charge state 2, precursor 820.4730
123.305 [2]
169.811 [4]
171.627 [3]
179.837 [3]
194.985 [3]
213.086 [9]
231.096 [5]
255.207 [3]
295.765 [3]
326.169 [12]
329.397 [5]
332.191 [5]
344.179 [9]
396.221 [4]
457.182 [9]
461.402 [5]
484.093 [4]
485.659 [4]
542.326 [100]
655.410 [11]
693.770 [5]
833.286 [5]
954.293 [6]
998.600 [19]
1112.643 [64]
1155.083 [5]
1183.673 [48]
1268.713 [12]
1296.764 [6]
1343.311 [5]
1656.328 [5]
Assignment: ETLIAGGPFVLPLANK
Match confidence: almost certain, 99%
Elemental formula: C77H126N18O21
Precursor error: -1.9 ppm
Backbone bonds with an ion: 8 of 15
Observed mass: 1638.931 Da
Order not shown by the fragments: E1-T2, P8-V10, P12-L13, A14-K16
Interpreted peaks:
542.33  y5
1112.64  y11
1183.67  y12
998.60  y9
326.17  b3-H2O
655.41  y6
344.18  b3
213.09  b2-H2O
1296.76  y13
231.10  b2
332.19  y3
396.22  internal PLAN

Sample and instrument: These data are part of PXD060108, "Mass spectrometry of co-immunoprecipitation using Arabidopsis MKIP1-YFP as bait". Source species: Arabidopsis thaliana. Sample details: strain: Col-0; extract: anti-YFP co-immunoprecipitate. enzyme=trypsin. Instrument = Q Exactive. Fragment peaks have been charge-reduced to 1+ wherever their charge could be determined.